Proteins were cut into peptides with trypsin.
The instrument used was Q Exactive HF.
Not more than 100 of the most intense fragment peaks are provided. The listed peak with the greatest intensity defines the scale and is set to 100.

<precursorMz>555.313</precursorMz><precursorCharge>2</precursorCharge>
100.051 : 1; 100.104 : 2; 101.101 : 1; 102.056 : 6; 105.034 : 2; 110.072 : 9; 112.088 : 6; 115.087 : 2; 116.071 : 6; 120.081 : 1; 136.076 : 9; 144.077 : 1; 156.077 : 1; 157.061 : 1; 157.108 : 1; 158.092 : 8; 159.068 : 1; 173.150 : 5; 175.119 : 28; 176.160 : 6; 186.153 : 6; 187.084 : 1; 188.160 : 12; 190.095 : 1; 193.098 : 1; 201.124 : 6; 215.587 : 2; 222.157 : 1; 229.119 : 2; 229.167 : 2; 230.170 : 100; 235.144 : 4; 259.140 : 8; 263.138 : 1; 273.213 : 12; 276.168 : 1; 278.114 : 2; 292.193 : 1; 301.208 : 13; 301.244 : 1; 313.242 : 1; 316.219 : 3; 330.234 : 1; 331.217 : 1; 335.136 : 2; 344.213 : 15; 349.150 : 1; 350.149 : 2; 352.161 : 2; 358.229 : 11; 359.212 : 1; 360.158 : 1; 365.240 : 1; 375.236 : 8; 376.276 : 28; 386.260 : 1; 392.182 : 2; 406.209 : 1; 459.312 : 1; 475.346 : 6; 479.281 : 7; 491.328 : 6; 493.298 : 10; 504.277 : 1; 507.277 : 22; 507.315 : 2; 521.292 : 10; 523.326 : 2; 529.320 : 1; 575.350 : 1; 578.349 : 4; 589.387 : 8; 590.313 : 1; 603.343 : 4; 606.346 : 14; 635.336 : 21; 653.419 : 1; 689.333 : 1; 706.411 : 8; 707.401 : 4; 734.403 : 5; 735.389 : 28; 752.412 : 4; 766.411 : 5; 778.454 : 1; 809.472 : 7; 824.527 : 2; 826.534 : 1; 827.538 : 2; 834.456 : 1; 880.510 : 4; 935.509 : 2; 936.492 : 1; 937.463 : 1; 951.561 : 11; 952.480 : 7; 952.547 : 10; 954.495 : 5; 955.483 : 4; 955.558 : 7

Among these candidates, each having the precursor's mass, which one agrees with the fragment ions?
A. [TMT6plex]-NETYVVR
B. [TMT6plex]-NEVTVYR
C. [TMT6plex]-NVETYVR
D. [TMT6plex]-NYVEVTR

Answer: D, [TMT6plex]-NYVEVTR.

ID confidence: almost certain
Fragment annotation:
175.119 → y1 +R
276.168 → y2 +T
375.236 → y3 +V
504.277 → y4 +E
603.343 → y5 +V
766.411 → y6 +Y
344.213 → b1 +[TMT6plex]-N
507.277 → b2 +Y
606.346 → b3 +V
735.389 → b4 +E
834.456 → b5 +V
935.509 → b6 +T
157.108 → y1-H2O
158.092 → y1-NH3
259.140 → y2-NH3
316.219 → a1
479.281 → a2
578.349 → a3
392.182 → YVE internal
102.056 → imm(E)
112.088 → imm(R-NH3)
136.076 → imm(Y)
230.170 → tag ion